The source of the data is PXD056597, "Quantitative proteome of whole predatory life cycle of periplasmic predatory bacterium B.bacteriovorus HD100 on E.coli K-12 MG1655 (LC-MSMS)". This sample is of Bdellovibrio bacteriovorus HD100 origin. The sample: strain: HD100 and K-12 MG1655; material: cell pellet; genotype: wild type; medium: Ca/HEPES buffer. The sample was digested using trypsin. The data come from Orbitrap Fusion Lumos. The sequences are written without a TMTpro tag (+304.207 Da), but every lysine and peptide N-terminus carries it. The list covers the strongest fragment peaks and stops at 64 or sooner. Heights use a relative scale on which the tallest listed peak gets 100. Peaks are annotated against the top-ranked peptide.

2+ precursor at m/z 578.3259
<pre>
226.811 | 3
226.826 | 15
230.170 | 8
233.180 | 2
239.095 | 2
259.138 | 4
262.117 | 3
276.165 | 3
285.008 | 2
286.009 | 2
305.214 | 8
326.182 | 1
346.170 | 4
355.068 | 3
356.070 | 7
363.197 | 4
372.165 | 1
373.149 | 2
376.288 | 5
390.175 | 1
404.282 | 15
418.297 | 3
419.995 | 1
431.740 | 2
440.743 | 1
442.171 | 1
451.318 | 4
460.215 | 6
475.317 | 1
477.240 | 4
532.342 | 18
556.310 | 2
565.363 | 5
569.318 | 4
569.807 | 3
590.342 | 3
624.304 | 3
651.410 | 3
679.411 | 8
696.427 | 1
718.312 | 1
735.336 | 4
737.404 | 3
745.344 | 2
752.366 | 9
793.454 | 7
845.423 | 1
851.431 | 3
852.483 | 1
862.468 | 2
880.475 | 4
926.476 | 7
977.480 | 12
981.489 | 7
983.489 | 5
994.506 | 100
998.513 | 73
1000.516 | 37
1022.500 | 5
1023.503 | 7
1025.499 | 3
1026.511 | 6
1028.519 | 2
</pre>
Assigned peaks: 276.165 [y2 +TR] | 363.197 [y3 +S] | 477.240 [y4 +N] | 624.304 [y5 +F] | 752.366 [y6 +Q] | 404.282 [b1 +V] | 532.342 [b2 +Q] | 679.411 [b3 +F] | 793.454 [b4 +N] | 880.475 [b5 +S] | 259.138 [y2-NH3] | 346.170 [y3-NH3] | 460.215 [y4-NH3] | 735.336 [y6-NH3] | 862.468 [b5-H2O] | 376.288 [a1] | 651.410 [a3] | 852.483 [a5] | 569.318 [parent-H2O++] | 569.807 [parent-NH3++] | 390.175 [internal QFN] | 305.214 [tag ion]
Potential peptides:
  VQFNSTR, probability 99%
Modifications: only the fixed ones | Chemical formula: C44[13C]7H83N13[15N]2O15 | Theoretical neutral mass: 1154.6369 Da | Cleavages seen: 5 of 6 | Protein match: Uncharacterized protein (Bd2132, Q6ML85) | Taxon: Bdellovibrio bacteriovorus